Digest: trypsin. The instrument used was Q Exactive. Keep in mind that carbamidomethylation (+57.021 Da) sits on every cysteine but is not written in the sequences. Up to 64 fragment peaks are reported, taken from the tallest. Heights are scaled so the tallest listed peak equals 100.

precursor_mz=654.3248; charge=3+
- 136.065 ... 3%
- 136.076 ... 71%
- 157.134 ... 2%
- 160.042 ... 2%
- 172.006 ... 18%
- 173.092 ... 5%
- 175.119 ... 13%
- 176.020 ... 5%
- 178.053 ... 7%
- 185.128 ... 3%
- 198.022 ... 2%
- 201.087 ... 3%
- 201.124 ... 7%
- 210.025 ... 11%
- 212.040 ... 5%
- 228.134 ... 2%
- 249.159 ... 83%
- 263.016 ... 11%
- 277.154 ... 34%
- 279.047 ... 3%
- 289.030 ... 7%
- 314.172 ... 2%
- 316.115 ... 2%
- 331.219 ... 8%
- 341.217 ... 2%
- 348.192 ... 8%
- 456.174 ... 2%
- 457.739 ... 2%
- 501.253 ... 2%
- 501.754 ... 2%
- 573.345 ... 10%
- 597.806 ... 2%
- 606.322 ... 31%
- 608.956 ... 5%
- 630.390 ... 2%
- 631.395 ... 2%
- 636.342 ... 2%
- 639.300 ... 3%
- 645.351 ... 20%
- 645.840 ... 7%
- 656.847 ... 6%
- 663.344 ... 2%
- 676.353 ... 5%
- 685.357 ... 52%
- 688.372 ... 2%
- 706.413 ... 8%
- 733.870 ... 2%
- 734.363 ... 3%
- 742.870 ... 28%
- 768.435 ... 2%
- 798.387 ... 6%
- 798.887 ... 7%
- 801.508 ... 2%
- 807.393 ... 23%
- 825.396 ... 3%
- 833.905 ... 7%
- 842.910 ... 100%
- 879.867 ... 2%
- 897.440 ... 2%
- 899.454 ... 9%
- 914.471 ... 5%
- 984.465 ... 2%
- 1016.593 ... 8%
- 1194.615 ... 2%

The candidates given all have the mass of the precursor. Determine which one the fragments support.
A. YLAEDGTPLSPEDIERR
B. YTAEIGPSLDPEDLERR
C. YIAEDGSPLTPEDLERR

A - YLAEDGTPLSPEDIERR. The counts of b and y ions that match are 16 for A, 7 for B and 14 for C.

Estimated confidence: very high
What each peak is:
mz,ion
175.12,y1
331.22,y2
573.35,y4
688.37,y5
914.47,y7
457.74,y7++
501.25,y8++
606.32,y10++
656.85,y11++
685.36,y12++
742.87,y13++
807.39,y14++
842.91,y15++
899.45,y16++
277.15,b2
348.19,b3
897.44,y7-NH3
984.47,y8-NH3
1194.62,y10-NH3
597.81,y10-NH3++
676.35,y12-H2O++
733.87,y13-H2O++
734.36,y13-NH3++
798.39,y14-H2O++
798.89,y14-NH3++
833.91,y15-H2O++
249.16,a2
157.13,int LA-CO
173.09,int AE-CO
185.13,int LA
201.09,int AE
201.12,int LS
314.17,int LAE
316.12,int AED
639.30,int PLSPED
136.08,immonium Y
501.75,y8++ 13C